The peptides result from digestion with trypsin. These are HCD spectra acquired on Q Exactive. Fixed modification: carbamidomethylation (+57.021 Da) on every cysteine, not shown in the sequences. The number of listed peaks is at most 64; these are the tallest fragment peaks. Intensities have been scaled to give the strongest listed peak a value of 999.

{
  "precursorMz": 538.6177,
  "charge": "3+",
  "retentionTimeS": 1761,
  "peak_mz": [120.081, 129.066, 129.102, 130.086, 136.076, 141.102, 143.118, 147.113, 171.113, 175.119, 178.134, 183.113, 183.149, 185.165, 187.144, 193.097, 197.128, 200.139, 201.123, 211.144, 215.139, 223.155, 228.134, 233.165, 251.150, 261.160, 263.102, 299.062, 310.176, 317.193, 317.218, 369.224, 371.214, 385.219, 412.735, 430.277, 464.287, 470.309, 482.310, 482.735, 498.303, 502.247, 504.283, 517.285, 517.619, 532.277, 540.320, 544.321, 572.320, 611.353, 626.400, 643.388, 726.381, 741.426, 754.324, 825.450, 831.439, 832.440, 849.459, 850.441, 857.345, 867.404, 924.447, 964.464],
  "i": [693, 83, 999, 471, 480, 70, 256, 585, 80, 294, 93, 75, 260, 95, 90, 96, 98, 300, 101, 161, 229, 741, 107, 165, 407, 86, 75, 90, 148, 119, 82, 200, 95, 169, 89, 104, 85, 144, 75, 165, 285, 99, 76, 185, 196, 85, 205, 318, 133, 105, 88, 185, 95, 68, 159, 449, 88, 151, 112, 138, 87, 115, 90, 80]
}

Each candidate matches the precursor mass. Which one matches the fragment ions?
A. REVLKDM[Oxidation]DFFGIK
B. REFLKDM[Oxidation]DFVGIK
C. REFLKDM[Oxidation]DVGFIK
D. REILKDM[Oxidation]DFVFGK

A (REVLKDM[Oxidation]DFFGIK). Matches among the b and y ions: 11 for A, 2 for B, 2 for C and 1 for D.

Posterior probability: 0.99
Matched peaks: 129.10 = y1-H2O; 120.08 = imm F; 147.11 = y1; 130.09 = y1-NH3; 498.30 = b4; 517.62 = parent-CH4SO(3+) iso1; 517.29 = parent-CH4SO(3+); 385.22 = b3; 470.31 = a4; 611.35 = y5; 502.25 = b8(2+); 726.38 = y6; 371.21 = b6(2+); 924.45 = y8-CH4SO; 626.40 = b5; 464.29 = y4; 317.22 = y3; 741.43 = b6